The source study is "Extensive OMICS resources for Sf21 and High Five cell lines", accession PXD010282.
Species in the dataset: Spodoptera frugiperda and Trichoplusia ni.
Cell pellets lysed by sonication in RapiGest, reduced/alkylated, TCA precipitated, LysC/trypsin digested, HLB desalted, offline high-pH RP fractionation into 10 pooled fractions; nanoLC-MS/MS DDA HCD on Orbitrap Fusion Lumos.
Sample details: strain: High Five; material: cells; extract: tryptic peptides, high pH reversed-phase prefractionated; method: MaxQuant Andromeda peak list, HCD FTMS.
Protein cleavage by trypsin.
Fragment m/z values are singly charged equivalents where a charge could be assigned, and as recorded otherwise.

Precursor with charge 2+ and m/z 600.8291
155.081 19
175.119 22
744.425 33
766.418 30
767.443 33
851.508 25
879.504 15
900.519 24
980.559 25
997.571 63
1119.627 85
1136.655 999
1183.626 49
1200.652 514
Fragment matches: y1 +R 175.119, b7 766.418, b8 +I 879.504, y7-CH4SO 767.443, a8 851.508, precursor 1200.652
Ranked matches:
1. RNVPGLEIM[+15.9949]R, strong, 90%
Modified residues: oxidation on M9; Precursor mass error: -0.7 ppm; Backbone bonds with an ion: 3 of 9; Protein: Uncharacterized protein LOC113499552 (LOC113499552, A0A7E5W5V6); Location: 200-209; Neutral mass: 1199.644 Da